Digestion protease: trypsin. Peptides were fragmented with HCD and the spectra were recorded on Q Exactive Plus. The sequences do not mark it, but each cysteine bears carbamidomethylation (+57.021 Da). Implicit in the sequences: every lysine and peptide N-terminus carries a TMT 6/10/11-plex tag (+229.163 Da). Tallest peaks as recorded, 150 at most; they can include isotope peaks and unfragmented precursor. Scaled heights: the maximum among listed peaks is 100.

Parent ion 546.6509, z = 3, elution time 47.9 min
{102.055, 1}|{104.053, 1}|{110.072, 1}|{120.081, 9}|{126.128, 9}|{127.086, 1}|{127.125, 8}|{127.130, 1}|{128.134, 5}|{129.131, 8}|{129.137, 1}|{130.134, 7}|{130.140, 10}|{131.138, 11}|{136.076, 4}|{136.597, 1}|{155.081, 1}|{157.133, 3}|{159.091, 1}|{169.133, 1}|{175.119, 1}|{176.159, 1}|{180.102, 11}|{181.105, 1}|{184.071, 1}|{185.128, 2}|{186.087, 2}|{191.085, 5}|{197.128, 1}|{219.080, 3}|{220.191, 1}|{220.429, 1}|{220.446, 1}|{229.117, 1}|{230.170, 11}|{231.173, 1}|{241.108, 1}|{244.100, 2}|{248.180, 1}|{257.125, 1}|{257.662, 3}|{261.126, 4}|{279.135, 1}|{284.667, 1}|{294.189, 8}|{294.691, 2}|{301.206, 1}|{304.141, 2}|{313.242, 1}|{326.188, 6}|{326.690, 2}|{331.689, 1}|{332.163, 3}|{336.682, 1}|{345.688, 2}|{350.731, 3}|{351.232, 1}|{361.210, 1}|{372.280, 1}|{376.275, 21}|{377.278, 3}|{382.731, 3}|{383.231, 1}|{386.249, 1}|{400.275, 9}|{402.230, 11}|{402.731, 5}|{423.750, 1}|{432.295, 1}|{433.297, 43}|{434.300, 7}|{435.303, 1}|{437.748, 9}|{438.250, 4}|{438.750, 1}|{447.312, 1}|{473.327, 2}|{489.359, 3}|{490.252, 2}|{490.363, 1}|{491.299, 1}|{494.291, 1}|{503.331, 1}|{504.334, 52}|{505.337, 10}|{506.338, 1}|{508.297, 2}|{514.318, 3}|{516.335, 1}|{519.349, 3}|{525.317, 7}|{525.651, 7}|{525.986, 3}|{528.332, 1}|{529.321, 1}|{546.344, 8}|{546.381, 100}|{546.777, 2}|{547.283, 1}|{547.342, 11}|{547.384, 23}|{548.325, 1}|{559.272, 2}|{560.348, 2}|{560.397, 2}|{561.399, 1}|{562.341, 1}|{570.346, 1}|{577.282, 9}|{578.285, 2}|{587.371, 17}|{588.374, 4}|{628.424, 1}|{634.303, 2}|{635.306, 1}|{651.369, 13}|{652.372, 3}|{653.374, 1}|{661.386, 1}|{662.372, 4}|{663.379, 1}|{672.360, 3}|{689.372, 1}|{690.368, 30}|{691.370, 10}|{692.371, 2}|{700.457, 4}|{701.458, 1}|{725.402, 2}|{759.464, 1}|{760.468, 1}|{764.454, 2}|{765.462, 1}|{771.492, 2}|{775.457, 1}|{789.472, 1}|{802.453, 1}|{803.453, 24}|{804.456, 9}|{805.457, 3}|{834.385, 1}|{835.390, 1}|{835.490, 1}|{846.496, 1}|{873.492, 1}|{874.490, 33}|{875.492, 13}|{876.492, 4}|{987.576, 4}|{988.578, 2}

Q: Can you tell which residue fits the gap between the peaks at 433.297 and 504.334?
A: The interval measures 71.037 and matches alanine (A), residue mass 71.037.

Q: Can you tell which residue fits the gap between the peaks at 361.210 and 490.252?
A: The distance between the peaks is 129.042, which fits the residue mass of glutamate (E), 129.043.

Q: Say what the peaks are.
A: y1 +K (376.275); y2 +G (433.297); y3 +A (504.334); y4 +M[Oxidation] (651.369); y4 2+ (326.188); y5 +L (764.454); y5 2+ (382.731); y6 +A (835.490); b1 +M (361.210); b2 +E (490.252); b3 +S (577.282); b4 +I (690.368); b5 +L (803.453); b6 +A (874.490); b7 +L (987.576); y4-CH4SO (587.371); y4-CH4SO 2+ (294.189); y5-CH4SO (700.457); y5-CH4SO 2+ (350.731); y6-CH4SO (771.492); b3-H2O (559.272); b4-H2O (672.360); a4 (662.372); a5 (775.457); a6 (846.496); prec-CH4SO 3+ (525.317); int LA-CO (157.133); int LA (185.128); int M[Oxidation]A-CO (191.085); int M[Oxidation]A (219.080); int LM[Oxidation] (261.126); int ALM[Oxidation] (332.163); imm(E) (102.055); imm(M) (104.053); tag ion (230.170); tag reporter (126.128); tag reporter (127.125); tag reporter (127.130); tag reporter (128.134); tag reporter (129.131); tag reporter (129.137); tag reporter (130.134); tag reporter (130.140); tag reporter (131.138); tag ion 13C (231.173); y4-CH4SO 2+ 13C (294.691); y4 2+ 13C (326.690); y5-CH4SO 2+ 13C (351.232); y1 13C (377.278); y5 2+ 13C (383.231); y2 13C (434.300); y2 13C2 (435.303); y3 13C (505.337); y3 13C2 (506.338); prec-CH4SO 3+ 13C (525.651); prec-CH4SO 3+ 13C2 (525.986); b3 13C (578.285); y4-CH4SO 13C (588.374); y4 13C (652.372); y4 13C2 (653.374); a4 13C (663.379); b4 13C (691.370); b4 13C2 (692.371); y5-CH4SO 13C (701.458); y5 13C (765.462); b5 13C (804.456); b5 13C2 (805.457); b6 13C (875.492); b6 13C2 (876.492); b7 13C (988.578)

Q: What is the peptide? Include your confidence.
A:
1) MESILALM[Oxidation]AGK, confident, 99%

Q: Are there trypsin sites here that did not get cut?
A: Missed sites: 0.

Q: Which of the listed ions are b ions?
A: b1, b2, b3, b4, b5, b6 and b7.